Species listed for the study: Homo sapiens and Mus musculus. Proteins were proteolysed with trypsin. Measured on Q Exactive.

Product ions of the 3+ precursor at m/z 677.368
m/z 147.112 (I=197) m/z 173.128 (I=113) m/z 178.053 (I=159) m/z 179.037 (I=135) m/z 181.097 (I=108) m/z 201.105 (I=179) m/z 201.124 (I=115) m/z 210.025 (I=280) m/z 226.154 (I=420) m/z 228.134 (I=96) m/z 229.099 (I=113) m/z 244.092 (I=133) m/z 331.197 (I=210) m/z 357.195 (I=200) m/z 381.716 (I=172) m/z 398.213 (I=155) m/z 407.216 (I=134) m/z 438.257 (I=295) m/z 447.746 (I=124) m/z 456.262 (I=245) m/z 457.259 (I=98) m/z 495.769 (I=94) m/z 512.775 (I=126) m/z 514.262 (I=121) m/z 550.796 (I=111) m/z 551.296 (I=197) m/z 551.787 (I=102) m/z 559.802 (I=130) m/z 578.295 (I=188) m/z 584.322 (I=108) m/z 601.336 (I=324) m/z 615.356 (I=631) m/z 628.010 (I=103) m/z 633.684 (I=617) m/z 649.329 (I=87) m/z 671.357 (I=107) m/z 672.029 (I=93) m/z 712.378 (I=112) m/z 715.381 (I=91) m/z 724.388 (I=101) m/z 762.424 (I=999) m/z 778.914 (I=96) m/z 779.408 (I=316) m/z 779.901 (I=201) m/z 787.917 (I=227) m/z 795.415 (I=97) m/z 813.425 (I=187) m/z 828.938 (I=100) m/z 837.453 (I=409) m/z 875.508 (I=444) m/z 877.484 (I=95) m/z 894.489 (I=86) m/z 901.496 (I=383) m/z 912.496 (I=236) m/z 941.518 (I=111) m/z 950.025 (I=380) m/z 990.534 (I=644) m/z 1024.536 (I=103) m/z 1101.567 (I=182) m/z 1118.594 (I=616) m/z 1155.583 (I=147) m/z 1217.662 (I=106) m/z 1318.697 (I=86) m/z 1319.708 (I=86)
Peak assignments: 147.112 -> y1; 173.128 -> int TV-CO; 201.105 -> a2; 201.124 -> int TV; 226.154 -> int PK; 228.134 -> int VQ; 229.099 -> b2; 244.092 -> int QD; 331.197 -> y3; 357.195 -> b3; 381.716 -> y7++; 398.213 -> b7-H2O++; 407.216 -> b7++; 438.257 -> y8++; 447.746 -> b8-H2O++; 456.262 -> b4; 495.769 -> y9++; 550.796 -> y10-H2O++; 559.802 -> y10++; 578.295 -> b10++; 584.322 -> b5; 601.336 -> y16+++; 615.356 -> y6; 633.684 -> y17+++; 671.357 -> precursor-H2O+++; 712.378 -> b6; 715.381 -> y13-NH3++; 762.424 -> y7; 778.914 -> y14-H2O++; 779.408 -> y14-NH3++; 787.917 -> y14++; 795.415 -> b7-H2O; 813.425 -> b7; 828.938 -> y15-NH3++; 837.453 -> y15++; 875.508 -> y8; 894.489 -> b8-H2O; 901.496 -> y16++; 912.496 -> b8; 941.518 -> y17-NH3++; 950.025 -> y17++; 990.534 -> y9; 1101.567 -> y10-NH3; 1118.594 -> y10; 1155.583 -> b10; 1217.662 -> y11
Best match: MPKVQQTVQDLFGRAPSK 99%
Modifications: none
Molecular formula: C89H148N26O26S
Calculated monoisotopic mass: 2029.0779 Da
Bonds covered: 14 of 17
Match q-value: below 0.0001
Order not fixed by the main ion series: G13-A15, P16-S17